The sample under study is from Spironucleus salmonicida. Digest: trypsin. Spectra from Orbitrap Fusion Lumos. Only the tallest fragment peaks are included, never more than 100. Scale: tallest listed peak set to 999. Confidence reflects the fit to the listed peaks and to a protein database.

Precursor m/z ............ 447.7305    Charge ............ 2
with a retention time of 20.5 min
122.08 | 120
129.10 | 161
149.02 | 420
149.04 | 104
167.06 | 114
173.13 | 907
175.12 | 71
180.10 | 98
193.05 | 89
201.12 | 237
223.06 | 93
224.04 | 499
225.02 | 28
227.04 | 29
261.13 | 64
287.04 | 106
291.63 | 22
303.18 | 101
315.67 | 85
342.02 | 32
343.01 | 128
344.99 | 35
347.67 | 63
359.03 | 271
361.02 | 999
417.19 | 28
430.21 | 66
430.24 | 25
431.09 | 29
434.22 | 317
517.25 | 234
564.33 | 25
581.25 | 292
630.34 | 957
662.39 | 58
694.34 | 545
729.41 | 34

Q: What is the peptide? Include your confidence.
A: TVLM(ox)MGAR [very high, 99%]

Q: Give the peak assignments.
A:
a2 173.13
y1 175.12
b2 201.12
y3 303.18
y6-CH4SO^2 315.67
y6^2 347.67
y4-NH3 417.19
y4 434.22
y5-CH4SO 517.25
y5 581.25
y6-CH4SO 630.34
y6 694.34
y7-CH4SO 729.41

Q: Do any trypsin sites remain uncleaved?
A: It has none.

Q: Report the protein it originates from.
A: Elongation factor 2 (SS50377_15477, V6LIQ4), residues 429 to 436.

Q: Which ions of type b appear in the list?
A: b2.